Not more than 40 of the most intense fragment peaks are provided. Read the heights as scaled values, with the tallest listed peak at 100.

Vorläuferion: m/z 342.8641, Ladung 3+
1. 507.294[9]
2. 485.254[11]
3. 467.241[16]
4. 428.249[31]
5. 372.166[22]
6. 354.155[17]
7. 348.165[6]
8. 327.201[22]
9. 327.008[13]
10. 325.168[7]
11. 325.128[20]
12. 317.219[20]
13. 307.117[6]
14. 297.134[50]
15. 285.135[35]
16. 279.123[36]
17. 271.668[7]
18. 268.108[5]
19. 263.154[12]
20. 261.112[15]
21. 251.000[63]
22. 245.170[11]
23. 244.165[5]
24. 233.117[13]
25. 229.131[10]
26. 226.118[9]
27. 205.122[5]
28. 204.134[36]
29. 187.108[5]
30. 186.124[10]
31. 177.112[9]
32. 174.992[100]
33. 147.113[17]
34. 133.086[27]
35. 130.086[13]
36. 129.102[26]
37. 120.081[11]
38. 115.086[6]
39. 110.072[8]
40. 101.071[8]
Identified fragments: 101.071 [immonium Q], 110.072 [immonium H], 120.081 [immonium F], 129.102 [y1-H2O], 130.086 [y1-NH3], 147.113 [y1], 186.124 [y2-H2O], 187.108 [y2-NH3], 204.134 [y2], 263.154 [y5-NH3^2], 271.668 [y5^2], 285.135 [b2], 317.219 [y3], 354.155 [b3-H2O], 372.166 [b3], 428.249 [y4-NH3], 467.241 [b4-H2O], 485.254 [b4]
Top hit: FHSLPQLGK
Reliability: near certain, 99%
Lower-ranked matches: nothing close
Formula: C48H75N13O12; Calculated mass: 1025.5658 Da; Error: +4.5 ppm; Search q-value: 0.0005; Observed mass: 1025.570 Da; Order not fixed by the main ion series: F1-H2, P5-Q6

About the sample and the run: The protease here was trypsin. For these measurements the instrument was Q Exactive HF and fragmentation was done by HCD.